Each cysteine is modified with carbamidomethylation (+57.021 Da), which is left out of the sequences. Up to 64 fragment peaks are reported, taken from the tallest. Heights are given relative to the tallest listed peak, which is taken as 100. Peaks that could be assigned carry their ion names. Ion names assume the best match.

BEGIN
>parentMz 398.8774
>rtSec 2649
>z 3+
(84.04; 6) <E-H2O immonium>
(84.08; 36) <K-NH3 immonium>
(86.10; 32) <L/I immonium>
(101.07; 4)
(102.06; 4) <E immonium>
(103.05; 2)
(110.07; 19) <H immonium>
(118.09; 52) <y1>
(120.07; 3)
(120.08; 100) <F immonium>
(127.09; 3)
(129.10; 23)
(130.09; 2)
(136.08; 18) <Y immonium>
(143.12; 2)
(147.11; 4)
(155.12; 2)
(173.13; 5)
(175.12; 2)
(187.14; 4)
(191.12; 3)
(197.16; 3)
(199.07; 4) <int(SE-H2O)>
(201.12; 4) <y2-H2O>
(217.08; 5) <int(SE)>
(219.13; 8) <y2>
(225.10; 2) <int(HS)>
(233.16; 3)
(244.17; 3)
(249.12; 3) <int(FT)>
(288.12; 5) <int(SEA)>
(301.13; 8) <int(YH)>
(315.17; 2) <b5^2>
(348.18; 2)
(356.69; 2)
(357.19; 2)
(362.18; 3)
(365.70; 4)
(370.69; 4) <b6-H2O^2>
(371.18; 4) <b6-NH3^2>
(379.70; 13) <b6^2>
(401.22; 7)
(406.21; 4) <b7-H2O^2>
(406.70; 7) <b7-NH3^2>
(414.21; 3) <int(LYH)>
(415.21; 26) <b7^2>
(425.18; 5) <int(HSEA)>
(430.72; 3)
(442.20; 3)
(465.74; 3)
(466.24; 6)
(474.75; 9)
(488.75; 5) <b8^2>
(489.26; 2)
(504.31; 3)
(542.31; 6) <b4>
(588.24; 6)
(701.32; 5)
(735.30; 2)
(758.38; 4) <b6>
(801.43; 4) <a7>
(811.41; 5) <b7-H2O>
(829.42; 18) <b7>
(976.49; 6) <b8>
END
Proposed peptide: KLYHSEAFTV
Certainty: high, 99%
PTMs: none | Formula: C56H83N13O16 | Theoretical neutral mass: 1193.6081 Da | Bond coverage: 6 of 9 | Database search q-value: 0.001 | Measured neutral mass: 1193.610 Da | Specificity: one end was not made by the enzyme | Stretches of unproven order: K1-H4

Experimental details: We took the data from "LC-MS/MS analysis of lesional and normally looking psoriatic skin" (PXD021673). The sample is from Homo sapiens. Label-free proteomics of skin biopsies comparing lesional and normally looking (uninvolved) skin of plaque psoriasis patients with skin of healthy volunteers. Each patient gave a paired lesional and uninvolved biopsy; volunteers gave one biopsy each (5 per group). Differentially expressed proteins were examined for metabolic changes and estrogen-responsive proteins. Sample conditions: material: healthy skin; clinical group: healthy volunteer. Proteolysis: trypsin. Fragmentation: HCD; instrument: Q Exactive.